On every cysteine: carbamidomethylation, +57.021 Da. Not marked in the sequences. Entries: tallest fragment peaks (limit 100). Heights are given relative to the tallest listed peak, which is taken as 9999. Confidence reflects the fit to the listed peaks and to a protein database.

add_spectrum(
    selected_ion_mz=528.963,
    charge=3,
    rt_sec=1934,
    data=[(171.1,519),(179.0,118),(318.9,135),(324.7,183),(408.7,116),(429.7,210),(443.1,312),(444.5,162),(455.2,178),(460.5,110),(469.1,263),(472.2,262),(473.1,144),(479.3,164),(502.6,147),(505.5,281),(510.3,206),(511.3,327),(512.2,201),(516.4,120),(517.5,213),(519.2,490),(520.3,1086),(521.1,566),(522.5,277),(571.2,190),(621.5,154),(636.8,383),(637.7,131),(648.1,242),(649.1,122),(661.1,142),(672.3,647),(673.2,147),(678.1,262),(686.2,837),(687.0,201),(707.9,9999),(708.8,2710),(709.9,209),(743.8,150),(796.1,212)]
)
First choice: AVAANDGKPLPLYQK (99%)
Mods: none
Calculated monoisotopic mass: 1583.8671 Da
Matched intensity: 52%
Bonds covered: 6 of 14
Precursor neutral mass: 1583.867 Da
Order taken from the database: N5-D6, G7-K8, P9-K15
Matched peaks: 707.9 = y13(2+), 672.3 = y12(2+), 171.1 = b2, 636.8 = y11(2+), 505.5 = y14(3+), 522.5 = y9(2+), 429.7 = y7(2+)

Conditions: Digested with trypsin. For these spectra the fragmentation method was CID. Expect fragment mass errors of up to 0.5 m/z.